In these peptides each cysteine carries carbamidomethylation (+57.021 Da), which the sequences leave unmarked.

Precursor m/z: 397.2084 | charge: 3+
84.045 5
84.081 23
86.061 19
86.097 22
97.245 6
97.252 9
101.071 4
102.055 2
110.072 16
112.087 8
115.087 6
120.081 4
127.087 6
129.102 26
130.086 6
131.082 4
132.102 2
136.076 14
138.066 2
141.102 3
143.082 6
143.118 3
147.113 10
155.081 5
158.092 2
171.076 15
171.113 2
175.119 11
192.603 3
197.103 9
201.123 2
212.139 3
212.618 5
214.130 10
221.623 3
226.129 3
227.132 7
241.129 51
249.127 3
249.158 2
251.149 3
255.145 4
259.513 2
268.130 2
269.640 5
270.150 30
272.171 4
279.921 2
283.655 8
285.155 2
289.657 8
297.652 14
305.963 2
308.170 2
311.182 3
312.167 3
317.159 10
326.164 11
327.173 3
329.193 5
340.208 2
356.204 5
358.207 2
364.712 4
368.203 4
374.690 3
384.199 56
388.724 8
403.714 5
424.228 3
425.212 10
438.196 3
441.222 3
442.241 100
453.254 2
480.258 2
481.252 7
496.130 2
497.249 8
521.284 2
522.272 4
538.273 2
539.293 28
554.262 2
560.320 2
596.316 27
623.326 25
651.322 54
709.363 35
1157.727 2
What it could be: {"GRP[Oxidation]GPP[Oxidation]GPP[Oxidation]GPR": "likely"}
Measured neutral mass: 1188.603 Da
Annotated peaks: 112.087 imm(R-NH3), 127.087 GP-CO internal, 143.082 P[Oxidation]G-CO internal, 155.081 GP internal, 158.092 y1-NH3, 171.076 P[Oxidation]G internal, 175.119 y1, 192.603 b4 2+, 197.103 b2-NH3, 214.130 b2, 221.623 y4 2+, 241.129 b5 2+, 255.145 y2-NH3, 268.130 P[Oxidation]GP internal, 270.150 y5 2+, 272.171 y2, 297.652 b6 2+, 311.182 y3-H2O, 312.167 y3-NH3, 317.159 b7-H2O 2+, 326.164 b7 2+, 329.193 y3, 356.204 a4, 374.690 b8 2+, 384.199 b4, 403.714 y8 2+, 424.228 y4-H2O, 425.212 y4-NH3, 438.196 P[Oxidation]GPP[Oxidation]G internal, 442.241 y4, 453.254 a5, 481.252 b5, 522.272 y5-NH3, 539.293 y5, 596.316 y6, 623.326 a7, 651.322 b7, 709.363 y7

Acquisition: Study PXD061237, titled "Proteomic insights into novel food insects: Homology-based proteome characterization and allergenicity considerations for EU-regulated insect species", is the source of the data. Sample conditions: material: dried whole insect powder. Peptides were produced with trypsin as the protease. Spectra from Q Exactive HF.